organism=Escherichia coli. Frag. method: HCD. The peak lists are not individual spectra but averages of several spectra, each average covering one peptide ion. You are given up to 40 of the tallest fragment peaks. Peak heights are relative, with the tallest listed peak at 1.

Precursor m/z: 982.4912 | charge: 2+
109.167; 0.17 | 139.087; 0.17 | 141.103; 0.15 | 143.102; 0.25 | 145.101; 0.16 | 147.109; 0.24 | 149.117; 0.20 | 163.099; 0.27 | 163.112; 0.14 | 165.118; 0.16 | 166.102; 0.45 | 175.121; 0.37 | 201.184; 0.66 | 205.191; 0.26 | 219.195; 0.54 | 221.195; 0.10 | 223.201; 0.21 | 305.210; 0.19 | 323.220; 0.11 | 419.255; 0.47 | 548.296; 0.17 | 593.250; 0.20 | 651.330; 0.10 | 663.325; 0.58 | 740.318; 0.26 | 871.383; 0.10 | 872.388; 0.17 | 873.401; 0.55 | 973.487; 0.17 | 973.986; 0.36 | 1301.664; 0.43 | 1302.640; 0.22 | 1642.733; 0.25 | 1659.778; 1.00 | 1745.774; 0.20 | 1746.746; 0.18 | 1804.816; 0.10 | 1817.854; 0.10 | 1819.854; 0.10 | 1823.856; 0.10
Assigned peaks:
mz,ion
175.121,y(1)
305.210,tag ion
419.255,b(1)
548.296,b(2)
593.250,y(5)
651.330,y(8)++
663.325,b(3)
740.318,y(6)
973.487,parent-H2O++
973.986,parent-NH3++
1301.664,y(8)
Top candidate: [+304.2054]-NEDK[+304.2054]EFSGC[+57.0215]NR, 99%
Modifications: an iTRAQ 8-plex tag on the N-terminus, an iTRAQ 8-plex tag on K4 and carbamidomethylation on C9 | Calculated mass: 1962.9679 Da | Share of listed intensity explained: 31% | Source protein: Aerobic respiration control sensor protein ArcB (arcB, P0AEC3) | Species: Escherichia coli | Order not shown by the fragments: K4-E5, S7-N10